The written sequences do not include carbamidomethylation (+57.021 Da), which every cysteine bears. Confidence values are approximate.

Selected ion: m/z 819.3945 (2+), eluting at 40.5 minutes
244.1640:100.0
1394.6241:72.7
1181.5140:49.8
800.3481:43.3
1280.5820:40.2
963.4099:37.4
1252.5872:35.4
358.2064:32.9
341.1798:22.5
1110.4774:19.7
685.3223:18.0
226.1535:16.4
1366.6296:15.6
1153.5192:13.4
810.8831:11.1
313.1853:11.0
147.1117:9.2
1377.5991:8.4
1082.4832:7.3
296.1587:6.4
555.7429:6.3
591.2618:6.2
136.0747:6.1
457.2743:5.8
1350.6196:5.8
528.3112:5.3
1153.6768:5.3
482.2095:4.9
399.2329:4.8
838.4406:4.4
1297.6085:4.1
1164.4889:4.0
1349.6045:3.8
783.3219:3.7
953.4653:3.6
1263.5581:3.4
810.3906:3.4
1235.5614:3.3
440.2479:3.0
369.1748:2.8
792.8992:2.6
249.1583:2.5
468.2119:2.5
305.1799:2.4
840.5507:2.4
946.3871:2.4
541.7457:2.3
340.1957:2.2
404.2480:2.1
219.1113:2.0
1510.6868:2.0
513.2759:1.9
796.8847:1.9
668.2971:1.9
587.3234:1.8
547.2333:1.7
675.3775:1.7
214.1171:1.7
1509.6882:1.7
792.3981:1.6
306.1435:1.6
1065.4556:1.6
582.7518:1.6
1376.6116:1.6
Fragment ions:
- y1 +K, 147.1117
- y2 +P, 244.1640
- y3 +N, 358.2064
- y4 +V, 457.2743
- y5 +A, 528.3112
- y6 +F, 675.3775
- y7 +Y, 838.4406
- y8 +D, 953.4653
- b3 +RLE, 399.2329
- b4 +N, 513.2759
- b6 +GD, 685.3223
- b7 +D, 800.3481
- b8 +Y, 963.4099
- b8++, 482.2095
- b9 +F, 1110.4774
- b9++, 555.7429
- b10 +A, 1181.5140
- b10++, 591.2618
- b11 +V, 1280.5820
- b12 +N, 1394.6241
- y2-H2O, 226.1535
- y3-H2O, 340.1957
- y3-NH3, 341.1798
- y4-NH3, 440.2479
- b6-NH3, 668.2971
- b7-NH3, 783.3219
- b8-NH3, 946.3871
- b9-NH3++, 547.2333
- b10-NH3, 1164.4889
- b10-NH3++, 582.7518
- b11-NH3, 1263.5581
- b12-H2O, 1376.6116
- b12-NH3, 1377.5991
- a9, 1082.4832
- a10, 1153.5192
- a11, 1252.5872
- a12, 1366.6296
- prec-H2O++, 810.3906
- prec-NH3++, 810.8831
- internal-VN, 214.1171
- internal-FA, 219.1113
- imm Y, 136.0747
Rank 1: RLENGDDYFAVNPK
Chance of being right: 99%
Chemical formula: C72H108N20O24
Explained intensity: 90%
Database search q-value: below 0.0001

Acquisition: Proteins were cut into peptides with trypsin. How were the spectra acquired? On Orbitrap Fusion Lumos, using HCD.